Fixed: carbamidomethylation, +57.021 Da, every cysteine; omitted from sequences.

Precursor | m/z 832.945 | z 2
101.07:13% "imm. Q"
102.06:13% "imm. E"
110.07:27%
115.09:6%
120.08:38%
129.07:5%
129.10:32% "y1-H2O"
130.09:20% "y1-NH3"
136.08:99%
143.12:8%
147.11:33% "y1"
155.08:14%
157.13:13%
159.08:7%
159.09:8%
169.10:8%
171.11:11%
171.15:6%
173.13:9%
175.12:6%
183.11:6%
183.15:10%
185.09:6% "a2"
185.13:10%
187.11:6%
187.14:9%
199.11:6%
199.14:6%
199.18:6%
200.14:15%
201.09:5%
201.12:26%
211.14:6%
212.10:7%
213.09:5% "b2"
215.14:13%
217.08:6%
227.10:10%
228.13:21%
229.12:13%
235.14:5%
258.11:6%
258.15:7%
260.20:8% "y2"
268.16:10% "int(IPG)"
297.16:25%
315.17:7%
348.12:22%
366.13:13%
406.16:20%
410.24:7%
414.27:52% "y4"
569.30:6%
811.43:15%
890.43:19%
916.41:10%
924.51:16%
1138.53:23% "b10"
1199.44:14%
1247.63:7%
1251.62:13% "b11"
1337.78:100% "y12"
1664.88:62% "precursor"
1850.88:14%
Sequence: (-17.03)-QTDPRVTDLEIPGLK, fairly high
PTMs: cyclisation to pyroglutamate on the N-terminus
Calculated monoisotopic mass: 1663.8781 Da
Backbone bonds with an ion: 6 of 14
Species: Danio rerio

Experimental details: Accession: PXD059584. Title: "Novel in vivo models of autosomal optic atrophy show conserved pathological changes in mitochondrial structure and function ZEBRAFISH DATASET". Sample species: Danio rerio. Sample conditions: material: larval heads. The peptides come from proteins digested with trypsin. What were the spectra measured on? Q Exactive. These are deconvoluted peaks, so an ion of higher charge, the precursor included, can appear at its 1+ m/z.